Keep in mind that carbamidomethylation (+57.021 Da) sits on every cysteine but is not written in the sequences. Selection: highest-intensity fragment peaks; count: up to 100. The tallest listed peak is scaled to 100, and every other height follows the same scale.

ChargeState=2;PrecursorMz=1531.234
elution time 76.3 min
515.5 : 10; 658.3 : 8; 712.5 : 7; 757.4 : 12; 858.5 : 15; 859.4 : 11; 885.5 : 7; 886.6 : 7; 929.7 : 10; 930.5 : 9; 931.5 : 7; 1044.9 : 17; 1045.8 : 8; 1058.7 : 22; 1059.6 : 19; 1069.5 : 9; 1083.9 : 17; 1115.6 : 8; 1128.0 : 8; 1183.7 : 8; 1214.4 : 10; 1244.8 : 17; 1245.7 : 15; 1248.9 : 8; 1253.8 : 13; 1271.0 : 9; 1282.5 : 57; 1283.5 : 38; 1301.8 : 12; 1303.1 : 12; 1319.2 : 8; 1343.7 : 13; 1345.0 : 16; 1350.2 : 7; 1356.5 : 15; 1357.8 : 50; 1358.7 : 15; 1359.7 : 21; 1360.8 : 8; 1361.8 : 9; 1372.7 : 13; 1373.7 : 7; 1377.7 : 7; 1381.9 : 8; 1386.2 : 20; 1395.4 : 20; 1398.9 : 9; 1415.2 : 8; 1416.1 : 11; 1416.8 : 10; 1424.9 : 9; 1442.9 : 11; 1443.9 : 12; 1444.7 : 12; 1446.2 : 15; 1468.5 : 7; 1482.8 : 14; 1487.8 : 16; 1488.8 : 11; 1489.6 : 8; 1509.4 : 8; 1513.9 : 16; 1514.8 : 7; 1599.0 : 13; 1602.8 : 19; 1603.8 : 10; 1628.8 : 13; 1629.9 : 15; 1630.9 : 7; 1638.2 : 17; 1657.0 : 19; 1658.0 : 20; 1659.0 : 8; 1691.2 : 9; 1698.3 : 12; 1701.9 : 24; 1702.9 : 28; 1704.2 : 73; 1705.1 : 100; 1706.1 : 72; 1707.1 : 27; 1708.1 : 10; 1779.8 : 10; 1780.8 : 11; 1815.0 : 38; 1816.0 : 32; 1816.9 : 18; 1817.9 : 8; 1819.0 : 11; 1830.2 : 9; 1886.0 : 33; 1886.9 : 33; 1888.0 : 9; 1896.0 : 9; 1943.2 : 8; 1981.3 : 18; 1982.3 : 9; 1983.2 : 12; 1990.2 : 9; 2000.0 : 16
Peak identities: {"y13": 1360.8, "b5": 515.5, "b7": 757.4, "b8": 858.5, "b9": 929.7, "b10": 1058.7, "b11": 1115.6, "b12": 1244.8, "b13": 1301.8, "b14": 1372.7, "b15": 1487.8, "b16": 1602.8, "b17": 1701.9, "b18": 1815.0, "b19": 1886.0, "b20": 2000.0, "y13-NH3": 1343.7, "y14-NH3": 1442.9, "b8 13C": 859.4, "b12 13C": 1245.7, "b14 13C": 1373.7, "b15 13C": 1488.8, "b16 13C": 1603.8, "b17 13C": 1702.9, "b18 13C": 1816.0, "b19 13C": 1886.9}
Proposed peptide: KGETVELTAEGEGADDVLANLCTALETPSA [confident, 99%]
Mods: only the fixed ones
Matched intensity: 28%
Bonds covered: 15 of 29
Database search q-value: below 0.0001
Residues whose order the peaks leave open: K1-V5, E6-L7, L21-A30

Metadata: Material from Cutibacterium granulosum DSM 20700 was analysed. Proteins were subjected to digestion with trypsin. Spectra from Orbitrap Fusion Lumos, fragmentation method CID. Expect fragment mass errors of up to 0.5 m/z.